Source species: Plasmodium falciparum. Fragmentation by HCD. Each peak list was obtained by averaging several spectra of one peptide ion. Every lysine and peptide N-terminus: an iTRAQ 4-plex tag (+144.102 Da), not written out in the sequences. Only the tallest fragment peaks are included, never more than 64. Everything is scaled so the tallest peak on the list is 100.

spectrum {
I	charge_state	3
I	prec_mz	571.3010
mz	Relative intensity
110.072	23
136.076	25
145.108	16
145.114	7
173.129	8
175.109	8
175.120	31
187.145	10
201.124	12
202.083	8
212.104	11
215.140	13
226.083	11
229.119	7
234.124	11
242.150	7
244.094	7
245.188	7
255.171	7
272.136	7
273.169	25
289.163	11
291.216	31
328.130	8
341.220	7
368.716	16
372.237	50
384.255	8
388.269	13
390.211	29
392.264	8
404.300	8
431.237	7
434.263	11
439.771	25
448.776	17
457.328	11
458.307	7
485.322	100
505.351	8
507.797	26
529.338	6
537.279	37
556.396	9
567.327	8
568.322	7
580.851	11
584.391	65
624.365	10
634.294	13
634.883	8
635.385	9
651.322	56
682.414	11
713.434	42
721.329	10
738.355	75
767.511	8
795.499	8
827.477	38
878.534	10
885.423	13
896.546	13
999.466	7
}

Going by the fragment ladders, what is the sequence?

The precursor m/z of 571.3010 at charge 3+ translates to a neutral mass of 1710.881 Da.

y series, C-terminal residue first, counted from water plus a proton (19.018):
y1 175.120: +156.102 = R
y2 289.163: +114.043 = N
y3 390.211: +101.048 = T
y4 537.279: +147.068 = F
y5 651.322: +114.043 = N
y6 738.355: +87.033 = S
y7 885.423: +147.068 = F
y8 999.466: +114.043 = N
Taking the last y ion from MH+ leaves 712.42 = a stretch that the mass alone does not identify

Starting from a proton (1.007), the b series reads from the N-terminus:
b1 273.169: +272.162 = Q with the terminal +144.10
b2 372.237: +99.068 = V
b3 485.322: +113.085 = L/I
b4 584.391: +99.069 = V
b5 713.434: +129.043 = E
b6 827.477: +114.043 = N

Matched peptide: QVLVENFSNFTNR. Calculated mass: 1710.881 Da. These steps cannot tell L from I.

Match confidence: confident
Fragment matches: 145.11: cleaved tag | 175.12: y1 | 201.12: int VE-CO | 202.08: int SN | 226.08: int EN-H2O | 229.12: int VE | 244.09: int EN | 272.14: y2-NH3 | 273.17: b1 | 289.16: y2 | 372.24: b2 | 390.21: y3 | 457.33: a3 | 485.32: b3 | 537.28: y4 | 556.40: a4 | 584.39: b4 | 634.29: y5-NH3 | 651.32: y5 | 713.43: b5 | 721.33: y6-NH3 | 738.36: y6 | 827.48: b6 | 885.42: y7 | 999.47: y8